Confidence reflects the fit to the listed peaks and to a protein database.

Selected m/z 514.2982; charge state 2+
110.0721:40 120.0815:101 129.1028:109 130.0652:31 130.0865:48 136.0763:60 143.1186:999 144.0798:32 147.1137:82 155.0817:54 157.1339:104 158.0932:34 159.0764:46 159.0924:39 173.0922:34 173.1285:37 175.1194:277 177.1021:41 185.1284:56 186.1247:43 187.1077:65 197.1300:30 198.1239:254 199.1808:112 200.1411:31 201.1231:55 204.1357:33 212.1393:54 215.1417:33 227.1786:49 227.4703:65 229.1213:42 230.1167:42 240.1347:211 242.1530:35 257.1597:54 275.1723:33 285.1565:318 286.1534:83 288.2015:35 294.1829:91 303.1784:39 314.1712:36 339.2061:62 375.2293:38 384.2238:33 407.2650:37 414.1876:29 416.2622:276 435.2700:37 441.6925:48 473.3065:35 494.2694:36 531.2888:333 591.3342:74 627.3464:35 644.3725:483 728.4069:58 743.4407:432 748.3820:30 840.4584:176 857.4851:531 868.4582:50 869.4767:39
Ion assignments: 143.1186: a1 | 158.0932: y1-NH3 | 175.1194: y1 | 257.1597: a2 | 285.1565: b2 | 286.1534: y2-NH3 | 303.1784: y2 | 384.2238: b3 | 416.2622: y3 | 531.2888: y4 | 627.3464: y5-NH3 | 644.3725: y5 | 743.4407: y6 | 840.4584: y7-NH3 | 857.4851: y7
Proposed peptide: (+57.02)-LNVLDLQR, probability 0.90
Chemical formula: C44H78N14O14
Intensity explained: 59%
Measured neutral mass: 1026.582 Da

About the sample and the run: Proteins were proteolysed with trypsin. The instrument was Q Exactive HF, and the fragmentation method was HCD.